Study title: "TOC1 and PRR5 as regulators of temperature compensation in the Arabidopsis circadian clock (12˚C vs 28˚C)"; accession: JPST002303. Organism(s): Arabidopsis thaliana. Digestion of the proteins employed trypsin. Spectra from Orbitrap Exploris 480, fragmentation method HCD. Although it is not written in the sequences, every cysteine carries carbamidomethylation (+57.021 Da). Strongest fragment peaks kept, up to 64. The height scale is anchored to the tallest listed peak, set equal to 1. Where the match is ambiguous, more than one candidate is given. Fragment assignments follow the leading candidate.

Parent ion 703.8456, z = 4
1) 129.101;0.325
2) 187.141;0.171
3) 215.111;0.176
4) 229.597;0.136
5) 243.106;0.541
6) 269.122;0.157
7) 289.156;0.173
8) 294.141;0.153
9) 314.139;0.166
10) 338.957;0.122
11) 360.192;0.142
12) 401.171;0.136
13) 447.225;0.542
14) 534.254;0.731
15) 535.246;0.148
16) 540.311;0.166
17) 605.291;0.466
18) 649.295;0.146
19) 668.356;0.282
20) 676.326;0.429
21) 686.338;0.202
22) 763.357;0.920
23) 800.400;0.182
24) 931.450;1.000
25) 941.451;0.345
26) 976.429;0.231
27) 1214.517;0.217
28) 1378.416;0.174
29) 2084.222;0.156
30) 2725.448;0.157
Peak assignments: 289.156 y3 +GGR, 360.192 y4 +A, 447.225 y5 +S, 534.254 y6 +S, 605.291 y7 +A, 676.326 y8 +A, 763.357 y9 +S, 931.450 y11 +PA, 243.106 b3 +GGQ, 314.139 b4 +A, 401.171 b5 +S, 1214.517 b13, 941.451 b19^2+, 294.141 y7-18^2+, 215.111 a3
Leading candidate: GGQASTTTHSASQPSKNLQPASAASSAGGR
Certainty: very likely
Other candidates: none found
Calculated mass: 2811.3496 Da
Precursor error: +1.3 ppm
Intensity explained: 69%
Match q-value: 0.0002
Order taken from the database: G1-Q3, T6-Q13, P14-Q19, P20-A21, G28-R30